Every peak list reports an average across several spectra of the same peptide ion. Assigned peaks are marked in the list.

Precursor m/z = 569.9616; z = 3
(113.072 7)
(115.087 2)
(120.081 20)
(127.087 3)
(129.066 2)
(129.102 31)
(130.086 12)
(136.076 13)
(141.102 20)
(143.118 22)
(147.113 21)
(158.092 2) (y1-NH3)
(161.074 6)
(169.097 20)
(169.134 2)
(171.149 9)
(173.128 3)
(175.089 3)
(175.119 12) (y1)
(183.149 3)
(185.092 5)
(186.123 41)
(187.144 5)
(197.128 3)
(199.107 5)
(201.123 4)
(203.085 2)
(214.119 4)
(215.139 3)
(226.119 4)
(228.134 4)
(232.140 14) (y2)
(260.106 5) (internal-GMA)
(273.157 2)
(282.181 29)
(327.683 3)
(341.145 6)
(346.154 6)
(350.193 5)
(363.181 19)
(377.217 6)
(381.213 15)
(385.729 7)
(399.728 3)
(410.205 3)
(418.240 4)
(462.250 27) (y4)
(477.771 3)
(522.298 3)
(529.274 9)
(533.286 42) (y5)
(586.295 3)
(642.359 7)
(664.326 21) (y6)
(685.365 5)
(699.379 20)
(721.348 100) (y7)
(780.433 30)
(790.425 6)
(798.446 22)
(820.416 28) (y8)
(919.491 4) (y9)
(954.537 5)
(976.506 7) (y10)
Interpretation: M[+15.9949]SKQQIGVVGMAVMGR
Confidence in the match: 99%
Elemental formula: C70H126N22O21S3; From protein: 6-phosphogluconate dehydrogenase, decarboxylating (gnd, P00350); Organism: Escherichia coli; Stretches of unproven order: M1-I6, V13-M14

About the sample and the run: This sample is of Escherichia coli origin. Fragmentation was carried out by HCD.